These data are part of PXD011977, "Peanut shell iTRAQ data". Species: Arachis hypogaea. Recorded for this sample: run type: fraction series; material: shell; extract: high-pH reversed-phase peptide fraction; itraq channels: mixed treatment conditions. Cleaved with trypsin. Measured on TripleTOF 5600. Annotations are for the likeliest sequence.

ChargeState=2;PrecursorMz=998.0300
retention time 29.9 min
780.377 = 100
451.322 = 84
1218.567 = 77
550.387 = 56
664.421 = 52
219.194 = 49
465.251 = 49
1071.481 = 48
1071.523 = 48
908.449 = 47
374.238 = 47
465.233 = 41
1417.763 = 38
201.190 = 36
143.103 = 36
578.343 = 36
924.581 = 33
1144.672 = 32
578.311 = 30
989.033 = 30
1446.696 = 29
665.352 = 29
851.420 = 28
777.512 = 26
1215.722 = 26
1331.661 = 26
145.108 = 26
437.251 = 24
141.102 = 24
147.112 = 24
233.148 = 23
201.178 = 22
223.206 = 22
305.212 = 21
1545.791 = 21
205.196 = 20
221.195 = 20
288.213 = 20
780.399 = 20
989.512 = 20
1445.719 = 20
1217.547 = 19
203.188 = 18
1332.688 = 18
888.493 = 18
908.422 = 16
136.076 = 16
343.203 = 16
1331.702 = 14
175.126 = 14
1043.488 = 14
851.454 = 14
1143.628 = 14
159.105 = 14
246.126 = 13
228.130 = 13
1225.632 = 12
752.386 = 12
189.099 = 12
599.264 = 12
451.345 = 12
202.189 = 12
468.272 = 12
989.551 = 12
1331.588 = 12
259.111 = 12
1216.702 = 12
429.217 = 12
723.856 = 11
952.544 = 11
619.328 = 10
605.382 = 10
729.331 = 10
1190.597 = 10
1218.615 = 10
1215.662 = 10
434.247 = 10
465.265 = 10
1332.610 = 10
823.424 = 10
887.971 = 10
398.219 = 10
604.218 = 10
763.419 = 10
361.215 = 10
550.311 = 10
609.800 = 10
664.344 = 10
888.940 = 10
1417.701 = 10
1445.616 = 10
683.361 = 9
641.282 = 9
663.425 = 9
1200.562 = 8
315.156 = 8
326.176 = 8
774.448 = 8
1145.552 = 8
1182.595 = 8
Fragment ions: 136.08 (immonium Y), 305.21 (tag ion), 437.25 (a1), 451.32 (y1), 465.25 (b1), 550.39 (y2), 664.42 (y3), 665.35 (b3), 777.51 (y4), 780.38 (b4), 823.42 (a5), 851.42 (b5), 908.45 (b6), 924.58 (y5), 989.03 (precursor-H2O++), 989.55 (precursor-NH3++), 1071.52 (b7), 1144.67 (y7), 1200.56 (b8-H2O), 1215.72 (y8), 1218.57 (b8), 1331.66 (b9), 1417.70 (a10), 1417.76 (y10), 1445.72 (b10)
Assignment: (itraq8)-C(cam)ISDAGYFINVK(itraq8)
Posterior probability: 99%
Mass error: -15.1 ppm | Intensity explained: 42% | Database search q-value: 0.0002 | Order not fixed by the main ion series: none